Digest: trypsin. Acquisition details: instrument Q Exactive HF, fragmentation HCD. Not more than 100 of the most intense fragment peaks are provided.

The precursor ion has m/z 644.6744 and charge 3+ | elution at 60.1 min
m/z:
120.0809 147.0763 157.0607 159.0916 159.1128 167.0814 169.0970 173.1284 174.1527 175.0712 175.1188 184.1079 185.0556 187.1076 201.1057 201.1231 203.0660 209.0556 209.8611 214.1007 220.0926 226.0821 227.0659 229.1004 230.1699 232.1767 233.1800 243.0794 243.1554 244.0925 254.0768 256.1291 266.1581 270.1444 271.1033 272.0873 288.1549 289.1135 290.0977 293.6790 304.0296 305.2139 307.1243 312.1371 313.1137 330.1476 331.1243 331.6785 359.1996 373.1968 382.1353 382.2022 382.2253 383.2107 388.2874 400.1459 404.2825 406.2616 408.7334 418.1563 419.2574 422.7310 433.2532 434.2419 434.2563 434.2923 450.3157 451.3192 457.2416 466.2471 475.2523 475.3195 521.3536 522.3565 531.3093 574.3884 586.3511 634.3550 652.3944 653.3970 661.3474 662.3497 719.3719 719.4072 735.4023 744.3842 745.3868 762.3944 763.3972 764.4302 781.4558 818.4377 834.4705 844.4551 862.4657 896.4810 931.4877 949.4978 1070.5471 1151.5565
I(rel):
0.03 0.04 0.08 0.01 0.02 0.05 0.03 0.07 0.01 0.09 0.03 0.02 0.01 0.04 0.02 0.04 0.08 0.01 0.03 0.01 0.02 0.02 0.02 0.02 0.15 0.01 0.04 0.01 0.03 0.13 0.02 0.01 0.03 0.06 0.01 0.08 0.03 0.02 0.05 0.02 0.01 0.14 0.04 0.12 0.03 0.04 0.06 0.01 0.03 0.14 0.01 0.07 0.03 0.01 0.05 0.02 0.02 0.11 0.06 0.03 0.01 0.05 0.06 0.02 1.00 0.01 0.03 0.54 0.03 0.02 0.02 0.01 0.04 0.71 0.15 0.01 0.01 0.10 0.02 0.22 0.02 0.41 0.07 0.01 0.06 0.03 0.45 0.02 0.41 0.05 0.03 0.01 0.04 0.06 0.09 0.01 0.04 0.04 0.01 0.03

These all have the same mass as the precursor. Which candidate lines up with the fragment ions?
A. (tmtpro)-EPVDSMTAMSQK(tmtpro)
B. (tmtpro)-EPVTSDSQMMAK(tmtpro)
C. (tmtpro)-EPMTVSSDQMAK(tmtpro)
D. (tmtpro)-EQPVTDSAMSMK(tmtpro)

C ((tmtpro)-EPMTVSSDQMAK(tmtpro)).

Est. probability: 99%
Fragment assignments: 147.0763 internal SS-28; 157.0607 internal SS-18; 159.1128 internal VS-28; 169.0970 internal VS-18; 173.1284 internal TV-28; 175.0712 internal SS; 185.0556 internal SD-18; 187.1076 internal VS; 201.1057 internal PM-28; 201.1231 internal TV; 203.0660 internal SD; 229.1004 internal PM; 244.0925 internal DQ; 270.1444 internal TVS-18; 272.0873 internal SSD-18; 288.1549 internal TVS; 290.0977 internal SSD; 305.2139 whole tag; 312.1371 internal PMT-18; 313.1137 internal SDQ-18; 330.1476 internal PMT; 331.1243 internal SDQ; 406.2616 a1; 418.1563 internal SSDQ; 434.2563 b1; 434.2923 y1-17; 451.3192 y1; 522.3565 y2; 531.3093 b2; 634.3550 a3; 653.3970 y3; 662.3497 b3; 735.4023 a4; 745.3868 b4-18; 763.3972 b4; 764.4302 y4-17; 781.4558 y4; 834.4705 a5; 844.4551 b5-18; 862.4657 b5; 896.4810 y5; 931.4877 b6-18; 949.4978 b6; 1070.5471 y7; 1151.5565 b8